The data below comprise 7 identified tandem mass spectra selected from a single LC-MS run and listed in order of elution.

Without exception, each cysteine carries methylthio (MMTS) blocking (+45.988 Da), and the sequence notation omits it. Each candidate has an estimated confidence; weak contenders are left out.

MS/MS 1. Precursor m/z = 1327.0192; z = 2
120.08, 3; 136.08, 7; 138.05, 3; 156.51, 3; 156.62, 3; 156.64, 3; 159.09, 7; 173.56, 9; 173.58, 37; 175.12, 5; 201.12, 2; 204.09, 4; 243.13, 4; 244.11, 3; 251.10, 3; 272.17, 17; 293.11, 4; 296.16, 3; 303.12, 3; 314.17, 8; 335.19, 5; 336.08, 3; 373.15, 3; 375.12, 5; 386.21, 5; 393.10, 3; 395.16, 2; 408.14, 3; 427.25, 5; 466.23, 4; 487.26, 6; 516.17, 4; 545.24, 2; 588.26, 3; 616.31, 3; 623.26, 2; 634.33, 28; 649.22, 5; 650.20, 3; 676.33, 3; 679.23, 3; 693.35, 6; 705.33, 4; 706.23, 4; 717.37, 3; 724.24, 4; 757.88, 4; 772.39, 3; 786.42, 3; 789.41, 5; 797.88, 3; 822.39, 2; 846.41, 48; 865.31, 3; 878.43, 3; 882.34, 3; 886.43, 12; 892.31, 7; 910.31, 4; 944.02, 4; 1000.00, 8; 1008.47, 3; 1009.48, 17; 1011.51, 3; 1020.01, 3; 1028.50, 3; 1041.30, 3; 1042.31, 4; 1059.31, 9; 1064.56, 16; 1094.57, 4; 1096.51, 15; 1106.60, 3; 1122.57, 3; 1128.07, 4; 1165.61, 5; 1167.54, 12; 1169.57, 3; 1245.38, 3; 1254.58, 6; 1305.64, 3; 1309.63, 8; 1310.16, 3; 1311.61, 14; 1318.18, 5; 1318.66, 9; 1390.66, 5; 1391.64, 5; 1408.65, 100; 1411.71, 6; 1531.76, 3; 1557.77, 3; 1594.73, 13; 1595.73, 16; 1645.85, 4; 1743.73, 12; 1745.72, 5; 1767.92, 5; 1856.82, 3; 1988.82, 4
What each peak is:
1408.65 y13
846.41 y7
634.33 y5
1009.48 y8
272.17 y2
1595.73 y14 isotope
1096.51 y9
1311.61 y12
1594.73 y14
1743.73 y15
1167.54 y10
1059.31 b9
159.09 immonium W
136.08 immonium Y
892.31 b8-H2O
1254.58 y11
487.26 y4
1390.66 y13-H2O
1391.64 y13-NH3
175.12 y1
375.12 b4
649.22 b6-H2O
386.21 y3
910.31 b8
293.11 internal YE
724.24 b7
706.23 b7-H2O
1041.30 b9-H2O
251.10 internal SY
393.10 internal GWC
408.14 internal DYE
1245.38 b10
373.15 internal EGW
616.31 y5-H2O
120.08 immonium F
797.88 y14^2+
336.08 internal WC
Peptide: DGSDYEGWCWPGSASYPDFTNPR (prob. 99%)
Chemical formula: C117H153N29O39S2
Precursor mass error: -3.1 ppm
Protein match: Neutral alpha-glucosidase AB (Ganab, Q8BHN3)
Protein positions: 494-516

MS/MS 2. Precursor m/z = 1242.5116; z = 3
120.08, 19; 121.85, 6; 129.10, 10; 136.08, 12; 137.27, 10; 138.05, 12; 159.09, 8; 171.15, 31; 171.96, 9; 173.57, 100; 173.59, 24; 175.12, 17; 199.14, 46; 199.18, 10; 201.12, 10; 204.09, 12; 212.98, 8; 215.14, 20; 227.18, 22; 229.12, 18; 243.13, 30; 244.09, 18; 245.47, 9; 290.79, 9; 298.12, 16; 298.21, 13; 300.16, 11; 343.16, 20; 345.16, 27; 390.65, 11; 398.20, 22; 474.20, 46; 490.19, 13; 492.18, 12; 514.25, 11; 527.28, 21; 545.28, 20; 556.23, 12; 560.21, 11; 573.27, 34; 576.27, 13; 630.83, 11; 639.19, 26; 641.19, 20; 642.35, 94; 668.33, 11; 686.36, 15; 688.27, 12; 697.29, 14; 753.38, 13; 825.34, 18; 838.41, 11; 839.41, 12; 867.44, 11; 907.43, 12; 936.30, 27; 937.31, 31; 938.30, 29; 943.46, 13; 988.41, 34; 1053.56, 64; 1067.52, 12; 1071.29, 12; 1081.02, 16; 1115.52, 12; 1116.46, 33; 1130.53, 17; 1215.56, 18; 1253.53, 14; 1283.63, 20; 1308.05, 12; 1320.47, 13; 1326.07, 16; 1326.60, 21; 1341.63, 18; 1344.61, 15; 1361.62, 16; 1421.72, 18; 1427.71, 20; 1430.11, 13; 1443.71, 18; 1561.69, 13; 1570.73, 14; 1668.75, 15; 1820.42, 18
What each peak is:
988.41 y7
1116.46 y8
243.13 b2
215.14 a2
120.08 immonium F
825.34 y6
175.12 y1
697.29 y5
1430.11 y23^2+
136.08 immonium Y
1308.05 y21^2+
Peptide: LEITNCFPFPQHTEDDADFDEVQYQMEMMR (prob. 90%)
Chemical formula: C160H233N39O54S5
Precursor mass error: -4.3 ppm
Protein match: Eukaryotic translation initiation factor 3 subunit H (Eif3h, Q91WK2)
Protein positions: 76-105

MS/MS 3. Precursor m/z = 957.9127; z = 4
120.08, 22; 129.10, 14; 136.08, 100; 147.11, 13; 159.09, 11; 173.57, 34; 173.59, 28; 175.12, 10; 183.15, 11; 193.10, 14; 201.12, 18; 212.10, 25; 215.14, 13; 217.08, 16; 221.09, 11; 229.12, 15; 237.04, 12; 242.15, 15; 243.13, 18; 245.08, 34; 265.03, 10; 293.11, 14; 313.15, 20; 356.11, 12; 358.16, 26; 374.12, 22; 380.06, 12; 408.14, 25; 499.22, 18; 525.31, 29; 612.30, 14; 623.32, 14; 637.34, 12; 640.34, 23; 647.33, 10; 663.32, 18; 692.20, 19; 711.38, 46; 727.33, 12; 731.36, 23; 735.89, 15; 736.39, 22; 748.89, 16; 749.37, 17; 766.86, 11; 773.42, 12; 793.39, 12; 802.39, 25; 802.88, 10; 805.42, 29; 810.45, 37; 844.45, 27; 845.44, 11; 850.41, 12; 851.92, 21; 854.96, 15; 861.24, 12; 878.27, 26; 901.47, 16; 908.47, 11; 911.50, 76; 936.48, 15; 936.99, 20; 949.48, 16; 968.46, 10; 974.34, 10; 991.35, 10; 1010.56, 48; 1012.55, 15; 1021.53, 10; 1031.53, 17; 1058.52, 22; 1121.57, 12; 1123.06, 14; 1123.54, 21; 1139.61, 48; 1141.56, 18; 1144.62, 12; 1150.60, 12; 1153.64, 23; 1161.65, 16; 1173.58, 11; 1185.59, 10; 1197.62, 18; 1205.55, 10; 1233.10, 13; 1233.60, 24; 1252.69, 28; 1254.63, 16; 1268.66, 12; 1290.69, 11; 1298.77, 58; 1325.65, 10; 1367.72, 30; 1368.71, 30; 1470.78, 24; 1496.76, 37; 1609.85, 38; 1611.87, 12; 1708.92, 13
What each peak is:
136.08 immonium Y
911.50 y8
1010.56 y9
1139.61 y10
711.38 y6
1609.85 y14
1496.76 y13
810.45 y7
245.08 internal DE
1368.71 y12 isotope
1367.72 y12
805.42 y14^2+
525.31 y4
1252.69 y11
358.16 internal EID
878.27 b8
408.14 internal YED
212.10 internal PN
1233.60 y21^2+ isotope
640.34 y5
1058.52 y18^2+
374.12 internal DEE
313.15 internal PNT
936.99 y16^2+ isotope
692.20 b6
499.22 internal PNTGE
243.13 internal EI
201.12 internal VT
748.89 y13^2+
217.08 internal DE-CO
242.15 internal IQ
854.96 y15^2+
229.12 internal ID
936.48 y16^2+
293.11 internal YE
1123.06 y19^2+
623.32 y5-NH3
612.30 internal PNTGEI
129.10 y1-H2O
193.10 internal GY-CO
1708.92 y15
1233.10 y21^2+
215.14 internal EI-CO
147.11 y1
356.11 internal DEE-H2O
861.24 b8-NH3
237.04 a2
380.06 b3
221.09 internal GY
265.03 b2
991.35 b9
974.34 b9-NH3
Peptide: DCDPNTGEIDEEGYEDEYVLEDLEVTVADHIQK (prob. 99%)
Chemical formula: C161H242N38O66S2
Precursor mass error: +0.7 ppm
Protein match: Coatomer subunit gamma-1 (Copg1, Q9QZE5)
Protein positions: 734-766

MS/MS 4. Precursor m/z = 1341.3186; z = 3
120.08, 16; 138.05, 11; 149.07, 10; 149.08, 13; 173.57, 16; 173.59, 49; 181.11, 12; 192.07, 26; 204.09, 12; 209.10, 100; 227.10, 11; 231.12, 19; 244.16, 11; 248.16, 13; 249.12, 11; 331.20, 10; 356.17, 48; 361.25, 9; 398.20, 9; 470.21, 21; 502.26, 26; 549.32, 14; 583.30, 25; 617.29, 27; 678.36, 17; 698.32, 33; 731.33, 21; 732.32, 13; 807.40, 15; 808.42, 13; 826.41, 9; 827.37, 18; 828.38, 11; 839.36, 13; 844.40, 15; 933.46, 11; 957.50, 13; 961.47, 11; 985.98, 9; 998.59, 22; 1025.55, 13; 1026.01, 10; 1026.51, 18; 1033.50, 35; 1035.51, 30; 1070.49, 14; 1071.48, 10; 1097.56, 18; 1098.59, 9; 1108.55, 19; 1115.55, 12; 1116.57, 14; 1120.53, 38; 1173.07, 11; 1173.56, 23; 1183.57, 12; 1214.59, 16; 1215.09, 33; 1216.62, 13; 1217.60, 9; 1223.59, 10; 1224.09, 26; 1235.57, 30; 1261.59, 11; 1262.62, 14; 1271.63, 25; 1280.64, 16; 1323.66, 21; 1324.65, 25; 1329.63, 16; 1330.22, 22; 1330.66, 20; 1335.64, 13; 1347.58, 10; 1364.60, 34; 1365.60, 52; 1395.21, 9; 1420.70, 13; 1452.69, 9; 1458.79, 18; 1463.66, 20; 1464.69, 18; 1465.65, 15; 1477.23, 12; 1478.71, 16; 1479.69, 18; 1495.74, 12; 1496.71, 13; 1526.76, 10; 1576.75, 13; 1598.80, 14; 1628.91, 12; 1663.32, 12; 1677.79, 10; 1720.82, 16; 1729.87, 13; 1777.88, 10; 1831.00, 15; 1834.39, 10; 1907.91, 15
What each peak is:
209.10 b2
1365.60 y12 isotope
356.17 b3
1120.53 y10
1033.50 y9
1364.60 y12
1215.09 b22-NH3^2+
698.32 b6
1235.57 y11
1224.09 b22^2+ isotope
1271.63 b23-NH3^2+
583.30 b5
1173.56 b21^2+ isotope
470.21 b4
1463.66 y13
1108.55 b20^2+
827.37 b7
1026.51 b19-NH3^2+
678.36 y6
1214.59 b22-H2O^2+
120.08 immonium F
807.40 y7
549.32 y5
1070.49 b10
1262.62 y22^2+
1576.75 y14
1335.64 parent-NH3^3+
248.16 y2
181.11 a2
1183.57 b11
227.10 internal PE
933.46 b17-NH3^2+
1173.07 b21^2+
1223.59 b22^2+
1677.79 y15
1026.01 b19-H2O^2+
1347.58 y12-NH3
361.25 y3
Peptide: AHFNLDESGVLSLDRVESVFETLVEDSPEEESTLTK (prob. 99%)
Chemical formula: C174H273N43O66
Precursor mass error: +0.3 ppm
Protein match: Hypoxia up-regulated protein 1 (Hyou1, Q9JKR6)
Protein positions: 541-576

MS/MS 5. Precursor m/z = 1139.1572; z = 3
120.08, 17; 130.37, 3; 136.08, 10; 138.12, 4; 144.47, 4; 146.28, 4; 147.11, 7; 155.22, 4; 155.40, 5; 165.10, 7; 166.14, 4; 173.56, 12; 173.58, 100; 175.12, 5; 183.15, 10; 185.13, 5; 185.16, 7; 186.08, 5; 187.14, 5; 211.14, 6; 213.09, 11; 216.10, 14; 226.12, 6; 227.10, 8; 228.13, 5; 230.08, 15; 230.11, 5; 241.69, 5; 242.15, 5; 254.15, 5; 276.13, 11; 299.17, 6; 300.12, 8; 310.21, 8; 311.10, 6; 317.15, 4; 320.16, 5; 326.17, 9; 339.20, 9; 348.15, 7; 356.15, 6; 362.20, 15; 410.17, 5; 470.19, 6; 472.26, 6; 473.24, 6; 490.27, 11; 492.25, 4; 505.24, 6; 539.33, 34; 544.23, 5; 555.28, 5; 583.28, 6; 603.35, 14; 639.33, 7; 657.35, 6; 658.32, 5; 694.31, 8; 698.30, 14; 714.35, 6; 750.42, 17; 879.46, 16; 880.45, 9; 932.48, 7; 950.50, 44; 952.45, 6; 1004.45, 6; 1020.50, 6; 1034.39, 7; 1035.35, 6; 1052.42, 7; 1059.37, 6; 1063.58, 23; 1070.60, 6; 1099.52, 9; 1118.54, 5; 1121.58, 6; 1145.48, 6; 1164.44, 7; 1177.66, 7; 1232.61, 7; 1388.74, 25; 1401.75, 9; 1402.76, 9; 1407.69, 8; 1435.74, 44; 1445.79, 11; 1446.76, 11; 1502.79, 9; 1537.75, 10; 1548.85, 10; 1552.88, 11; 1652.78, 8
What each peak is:
950.50 y8
1388.74 y12
1063.58 y9
120.08 immonium F
750.42 y6
879.46 y7
362.20 y3
698.30 internal PEENLD
603.35 y5
490.27 y4
1537.75 y13
326.17 internal PDL
1652.78 y14
147.11 y1
1034.39 b9-H2O
932.48 y8-H2O
639.33 internal PDLIAE
473.24 y4-NH3
472.26 y4-H2O
356.15 internal EPE
Peptide: GFSDEDNTWEPEENLDCPDLIAEFLQSQK (prob. 90%)
Chemical formula: C147H215N35O55S2
Precursor mass error: -1.4 ppm
Protein match: Chromobox protein homolog 1 (Cbx1, P83917)
Protein positions: 44-72

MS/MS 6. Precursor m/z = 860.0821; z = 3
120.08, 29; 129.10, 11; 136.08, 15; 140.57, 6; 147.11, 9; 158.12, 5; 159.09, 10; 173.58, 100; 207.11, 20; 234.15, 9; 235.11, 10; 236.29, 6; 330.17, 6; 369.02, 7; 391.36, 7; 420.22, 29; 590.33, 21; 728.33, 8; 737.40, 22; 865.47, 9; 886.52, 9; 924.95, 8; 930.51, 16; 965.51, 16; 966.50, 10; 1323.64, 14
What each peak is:
420.22 y3
120.08 immonium F
737.40 y6
590.33 y5
207.11 a2
965.51 y8
1323.64 y11
129.10 y1-H2O
235.11 b2
159.09 immonium W
234.15 y2
147.11 y1
Peptide: SFLDTLSSLSGFDDQDLFGIWSK (prob. 90%)
Chemical formula: C118H172N26O39
Precursor mass error: -1.2 ppm
Protein match: Prostatic acid phosphatase (Acp3, Q8CE08)
Protein positions: 185-207

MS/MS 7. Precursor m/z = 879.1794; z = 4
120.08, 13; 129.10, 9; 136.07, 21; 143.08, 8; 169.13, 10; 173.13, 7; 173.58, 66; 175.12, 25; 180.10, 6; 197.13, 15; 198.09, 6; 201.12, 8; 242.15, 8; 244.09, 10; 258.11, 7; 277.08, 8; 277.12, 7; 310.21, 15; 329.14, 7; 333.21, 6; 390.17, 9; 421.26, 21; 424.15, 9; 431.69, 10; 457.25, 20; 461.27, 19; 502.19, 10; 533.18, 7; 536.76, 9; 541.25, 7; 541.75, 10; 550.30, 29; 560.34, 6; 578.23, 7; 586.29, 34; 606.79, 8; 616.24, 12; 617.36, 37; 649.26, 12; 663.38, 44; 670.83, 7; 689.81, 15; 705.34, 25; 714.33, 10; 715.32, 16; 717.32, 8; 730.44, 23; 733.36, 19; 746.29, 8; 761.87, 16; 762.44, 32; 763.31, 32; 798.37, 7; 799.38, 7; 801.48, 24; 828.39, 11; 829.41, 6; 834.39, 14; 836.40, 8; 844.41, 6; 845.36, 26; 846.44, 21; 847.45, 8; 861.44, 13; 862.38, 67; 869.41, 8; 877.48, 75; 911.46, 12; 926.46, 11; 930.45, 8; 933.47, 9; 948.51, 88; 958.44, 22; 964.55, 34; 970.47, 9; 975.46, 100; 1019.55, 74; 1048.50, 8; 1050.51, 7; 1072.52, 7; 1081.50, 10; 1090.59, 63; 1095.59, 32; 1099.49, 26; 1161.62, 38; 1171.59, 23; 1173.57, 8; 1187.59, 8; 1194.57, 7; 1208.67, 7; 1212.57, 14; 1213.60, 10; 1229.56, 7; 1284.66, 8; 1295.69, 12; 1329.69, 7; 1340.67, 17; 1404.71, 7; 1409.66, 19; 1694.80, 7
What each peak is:
975.46 b9
948.51 y8
877.48 y7
1019.55 y9
862.38 b8
1090.59 y10
663.38 y5
1161.62 y11
586.29 internal PVLM[Oxidation]E
762.44 y6
763.31 b7
550.30 y4
175.12 y1
1171.59 b11
958.44 b9-NH3
421.26 y3
457.25 internal PVLM[Oxidation]
733.36 internal PVLM[Oxidation]EF
197.13 internal PV
310.21 internal VIP
834.39 a8
120.08 immonium F
616.24 internal PDM[Oxidation]AAN
911.46 b9-CH4SO
649.26 b6
244.09 internal NE
502.19 internal PDM[Oxidation]AA
169.13 internal PV-CO
390.17 internal LM[Oxidation]E
424.15 internal M[Oxidation]EF
201.12 internal LS
143.08 internal AA
277.08 internal M[Oxidation]E
1284.66 b12
746.29 b7-NH3
1404.71 y13
578.23 b5
258.11 internal AAD
1072.52 b10
173.13 internal LS-CO
277.12 internal EF
329.14 internal AAAD
Peptide: FPDM[Oxidation]AANVIPVLM[Oxidation]EFLSDSNEAAAADVLEFVR (prob. 98%)
Chemical formula: C156H241N37O51S2
Precursor mass error: +1.2 ppm
Protein match: Coatomer subunit beta (Copb1, Q9JIF7)
Protein positions: 394-425

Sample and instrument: Taxon: Mus musculus. The study compares the lacrimal gland proteome of a mouse model of Sjögren's disease and aqueous-deficient dry eye with wild-type control mice. Lacrimal glands from 38-week-old male NOD-derived NOR/LtJ mice and age- and sex-matched BALB/c controls were analysed by label-free quantitative proteomics. Sample details: material: lacrimal gland; strain: BALB/c; health: healthy control; time: 38 weeks of age; extract: urea lysate, S-Trap tryptic digest. The protease here was trypsin. Data were collected with HCD fragmentation on Orbitrap Fusion ETD.